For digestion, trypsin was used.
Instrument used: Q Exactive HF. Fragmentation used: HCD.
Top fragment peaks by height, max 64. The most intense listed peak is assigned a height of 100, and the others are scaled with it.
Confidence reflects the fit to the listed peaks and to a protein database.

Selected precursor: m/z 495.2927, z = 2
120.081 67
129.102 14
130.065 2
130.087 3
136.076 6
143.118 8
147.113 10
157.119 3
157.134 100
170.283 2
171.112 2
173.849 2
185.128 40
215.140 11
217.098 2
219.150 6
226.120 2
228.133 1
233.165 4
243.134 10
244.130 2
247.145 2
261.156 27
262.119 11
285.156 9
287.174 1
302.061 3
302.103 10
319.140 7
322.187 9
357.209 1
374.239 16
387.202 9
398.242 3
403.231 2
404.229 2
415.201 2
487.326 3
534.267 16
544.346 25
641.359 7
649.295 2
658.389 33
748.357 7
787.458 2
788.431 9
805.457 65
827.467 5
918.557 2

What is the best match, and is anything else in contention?
ALFNGLLNK
Probability: 0.99

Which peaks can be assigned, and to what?
- 147.113: y1
- 261.156: y2
- 374.239: y3
- 487.326: y4
- 544.346: y5
- 658.389: y6
- 805.457: y7
- 403.231: y7++
- 185.128: b2
- 129.102: y1-H2O
- 130.087: y1-NH3
- 244.130: y2-NH3
- 641.359: y6-NH3
- 788.431: y7-NH3
- 157.134: a2
- 143.118: GL-CO internal
- 171.112: GL internal
- 228.133: LN internal
- 262.119: FN internal
- 285.156: NGL internal
- 319.140: FNG internal
- 398.242: NGLL internal
- 120.081: F immonium

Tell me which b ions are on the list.
b2.

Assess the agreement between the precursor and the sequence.
Using the theoretical m/z of 495.2926, one obtains an error of +0.3 ppm.

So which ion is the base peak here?
The peak at m/z 157.134 belongs to a2, i.e. the first 2 residues (AL), charge 1+, minus CO.

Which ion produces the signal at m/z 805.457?
Ion: y7. m/z: 805.457. Corresponds to the last 7 residues (FNGLLNK), charge 1+.